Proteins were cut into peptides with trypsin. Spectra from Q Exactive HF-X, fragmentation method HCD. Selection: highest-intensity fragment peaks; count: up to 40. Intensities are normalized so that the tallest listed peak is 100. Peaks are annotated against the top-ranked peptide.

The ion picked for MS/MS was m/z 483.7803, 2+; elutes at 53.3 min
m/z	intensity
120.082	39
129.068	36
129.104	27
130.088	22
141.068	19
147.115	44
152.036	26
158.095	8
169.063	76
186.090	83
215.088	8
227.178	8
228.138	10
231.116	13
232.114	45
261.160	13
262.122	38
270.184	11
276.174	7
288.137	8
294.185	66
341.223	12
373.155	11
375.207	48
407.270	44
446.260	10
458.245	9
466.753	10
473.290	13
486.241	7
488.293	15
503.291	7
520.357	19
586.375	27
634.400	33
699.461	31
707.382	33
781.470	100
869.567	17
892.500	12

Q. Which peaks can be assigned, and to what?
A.
* 147.115 = y1 +K
* 294.185 = y2 +F
* 407.270 = y3 +L
* 520.357 = y4 +I
* 634.400 = y5 +N
* 781.470 = y6 +F
* 186.090 = b2 +GQ
* 129.104 = y1-H2O
* 130.088 = y1-NH3
* 276.174 = y2-H2O
* 892.500 = y7-NH3
* 169.063 = b2-NH3
* 158.095 = a2
* 227.178 = internal IL
* 228.138 = internal NI
* 262.122 = internal FN
* 341.223 = internal NIL
* 375.207 = internal FNI
* 488.293 = internal FNIL
* 120.082 = immonium F

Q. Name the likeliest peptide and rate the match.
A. GQFNILFK (confidence 99%)

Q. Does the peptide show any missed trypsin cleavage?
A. It has none.

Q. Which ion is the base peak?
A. The peak at m/z 781.470 is y6: the last 6 residues (FNILFK), charge 1+.

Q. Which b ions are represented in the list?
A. b2.